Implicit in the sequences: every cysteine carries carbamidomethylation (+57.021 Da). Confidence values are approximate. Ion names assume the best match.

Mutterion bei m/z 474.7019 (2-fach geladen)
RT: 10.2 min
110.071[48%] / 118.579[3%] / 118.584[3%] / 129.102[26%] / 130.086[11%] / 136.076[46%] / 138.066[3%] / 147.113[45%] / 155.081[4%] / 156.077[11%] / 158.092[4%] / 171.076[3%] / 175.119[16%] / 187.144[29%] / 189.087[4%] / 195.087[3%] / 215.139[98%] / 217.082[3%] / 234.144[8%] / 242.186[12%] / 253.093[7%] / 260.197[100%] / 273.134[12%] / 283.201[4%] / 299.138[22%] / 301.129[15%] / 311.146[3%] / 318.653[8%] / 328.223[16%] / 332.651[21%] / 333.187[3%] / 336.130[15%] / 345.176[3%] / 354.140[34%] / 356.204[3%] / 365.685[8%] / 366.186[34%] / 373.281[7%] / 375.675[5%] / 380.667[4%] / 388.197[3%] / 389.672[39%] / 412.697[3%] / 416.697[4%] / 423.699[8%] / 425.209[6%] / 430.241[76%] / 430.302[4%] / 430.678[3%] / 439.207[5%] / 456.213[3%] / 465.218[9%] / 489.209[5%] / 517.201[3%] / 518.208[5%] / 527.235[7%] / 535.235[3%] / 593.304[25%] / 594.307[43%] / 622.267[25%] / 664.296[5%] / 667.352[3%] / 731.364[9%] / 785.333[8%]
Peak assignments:
147.113,y1+
234.144,y2+
535.235,y5+
622.267,y6+
785.333,y7+
129.102,y1-H2O+
130.086,y1-NH3+
345.176,y3-H2O+
518.208,y5-NH3+
299.138,a2+
136.076,immonium Y
Potential peptides:
1) YYSGDESK	0.99
Modified residues: none
Theoretical neutral mass: 947.3872 Da
Organism: Phaffia rhodozyma
Precursor neutral mass: 947.389 Da
Order not shown by the fragments: G4-E6

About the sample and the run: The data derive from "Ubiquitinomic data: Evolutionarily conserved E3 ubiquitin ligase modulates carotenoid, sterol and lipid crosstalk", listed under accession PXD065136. Sample from Phaffia rhodozyma. Sample conditions: strain: CBS 6938; material: cells; time: 12 h culture; extract: K-ε-GG ubiquitin remnant peptide enrichment. The peptides result from digestion with trypsin. Tandem mass spectra were obtained on Q Exactive HF-X by means of HCD fragmentation.